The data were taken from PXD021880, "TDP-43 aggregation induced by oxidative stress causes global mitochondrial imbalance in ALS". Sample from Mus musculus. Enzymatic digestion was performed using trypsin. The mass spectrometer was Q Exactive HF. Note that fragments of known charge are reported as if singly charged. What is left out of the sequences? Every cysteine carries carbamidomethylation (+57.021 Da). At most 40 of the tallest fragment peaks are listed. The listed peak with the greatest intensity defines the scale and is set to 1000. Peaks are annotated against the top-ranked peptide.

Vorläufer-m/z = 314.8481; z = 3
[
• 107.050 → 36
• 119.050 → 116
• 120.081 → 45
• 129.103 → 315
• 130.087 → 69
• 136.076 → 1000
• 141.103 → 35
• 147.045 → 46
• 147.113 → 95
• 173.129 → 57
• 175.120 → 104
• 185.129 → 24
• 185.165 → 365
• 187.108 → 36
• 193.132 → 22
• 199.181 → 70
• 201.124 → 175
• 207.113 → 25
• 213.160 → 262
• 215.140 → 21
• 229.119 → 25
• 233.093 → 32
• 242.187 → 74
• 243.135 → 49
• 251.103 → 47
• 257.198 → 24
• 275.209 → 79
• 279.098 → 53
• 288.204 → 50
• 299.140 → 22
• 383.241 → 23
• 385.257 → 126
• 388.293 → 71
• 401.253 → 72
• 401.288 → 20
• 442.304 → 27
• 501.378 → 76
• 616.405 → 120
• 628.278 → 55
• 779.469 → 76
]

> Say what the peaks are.
147.11 is y1+ | 275.21 is y2+ | 388.29 is y3+ | 501.38 is y4+ | 616.41 is y5+ | 779.47 is y6+ | 129.10 is y1-H2O+ | 130.09 is y1-NH3+ | 257.20 is y2-H2O+ | 299.14 is a2+ | 136.08 is immonium Y

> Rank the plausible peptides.
YYDILKK
Chance of being right: 98%

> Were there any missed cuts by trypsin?
It contains 1, located after K6.

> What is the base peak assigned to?
The ion immonium Y gives the peak at m/z 136.076; it corresponds to the immonium ion of tyrosine.